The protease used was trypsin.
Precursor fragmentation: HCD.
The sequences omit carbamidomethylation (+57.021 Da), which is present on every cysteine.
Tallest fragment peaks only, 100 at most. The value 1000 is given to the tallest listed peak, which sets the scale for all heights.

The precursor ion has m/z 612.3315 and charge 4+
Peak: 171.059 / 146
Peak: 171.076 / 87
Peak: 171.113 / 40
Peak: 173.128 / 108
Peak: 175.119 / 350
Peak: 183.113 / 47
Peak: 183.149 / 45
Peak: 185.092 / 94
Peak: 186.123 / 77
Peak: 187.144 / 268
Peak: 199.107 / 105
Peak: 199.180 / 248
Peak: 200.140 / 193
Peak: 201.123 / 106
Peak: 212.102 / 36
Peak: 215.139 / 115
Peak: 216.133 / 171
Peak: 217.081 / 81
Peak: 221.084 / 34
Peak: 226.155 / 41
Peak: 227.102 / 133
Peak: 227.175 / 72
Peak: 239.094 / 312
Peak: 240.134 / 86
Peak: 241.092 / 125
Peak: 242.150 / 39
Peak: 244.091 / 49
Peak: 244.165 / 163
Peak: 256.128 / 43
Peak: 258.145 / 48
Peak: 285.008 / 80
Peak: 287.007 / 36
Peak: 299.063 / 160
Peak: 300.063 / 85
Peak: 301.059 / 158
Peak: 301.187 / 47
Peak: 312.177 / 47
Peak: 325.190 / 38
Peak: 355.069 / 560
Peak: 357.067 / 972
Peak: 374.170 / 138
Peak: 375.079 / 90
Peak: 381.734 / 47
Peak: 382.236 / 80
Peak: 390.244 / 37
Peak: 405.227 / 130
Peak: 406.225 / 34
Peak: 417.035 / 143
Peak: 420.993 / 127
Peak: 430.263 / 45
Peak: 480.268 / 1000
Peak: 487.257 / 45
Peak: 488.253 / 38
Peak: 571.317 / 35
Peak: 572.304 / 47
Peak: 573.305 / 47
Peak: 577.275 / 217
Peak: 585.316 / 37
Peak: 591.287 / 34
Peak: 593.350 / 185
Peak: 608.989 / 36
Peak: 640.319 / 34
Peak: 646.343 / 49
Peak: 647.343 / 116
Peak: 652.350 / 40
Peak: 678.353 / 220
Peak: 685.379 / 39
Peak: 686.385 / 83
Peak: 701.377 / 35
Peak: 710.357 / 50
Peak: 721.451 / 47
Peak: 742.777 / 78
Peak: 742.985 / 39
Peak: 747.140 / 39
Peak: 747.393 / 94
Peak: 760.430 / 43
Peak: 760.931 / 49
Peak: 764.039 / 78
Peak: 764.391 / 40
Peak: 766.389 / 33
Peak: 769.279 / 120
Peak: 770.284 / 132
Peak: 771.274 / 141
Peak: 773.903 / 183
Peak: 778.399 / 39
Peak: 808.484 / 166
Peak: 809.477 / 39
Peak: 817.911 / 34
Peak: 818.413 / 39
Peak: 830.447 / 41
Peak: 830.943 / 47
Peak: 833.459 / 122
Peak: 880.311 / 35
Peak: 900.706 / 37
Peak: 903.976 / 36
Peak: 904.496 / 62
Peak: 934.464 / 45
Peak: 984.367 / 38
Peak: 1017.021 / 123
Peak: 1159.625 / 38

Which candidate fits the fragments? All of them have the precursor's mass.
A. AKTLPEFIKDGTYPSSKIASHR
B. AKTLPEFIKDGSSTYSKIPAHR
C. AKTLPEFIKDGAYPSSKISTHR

Candidate B: AKTLPEFIKDGSSTYSKIPAHR.

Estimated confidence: near certain, 99%
Fragment matches: 480.268 is y4; 175.119 is y1; 678.353 is y18+++; 200.140 is b2; 593.350 is y5; 773.903 is y14++; 808.484 is y7; 374.170 is int. PEF; 1017.021 is y18++; 183.113 is b2-NH3; 721.451 is y6; 312.177 is y2; 830.943 is y15++ 13C; 301.187 is b3; 487.257 is int. LPEF; 830.447 is y15++; 652.350 is y12++; 1159.625 is y10; 903.976 is y16++; 571.317 is y10-H2O++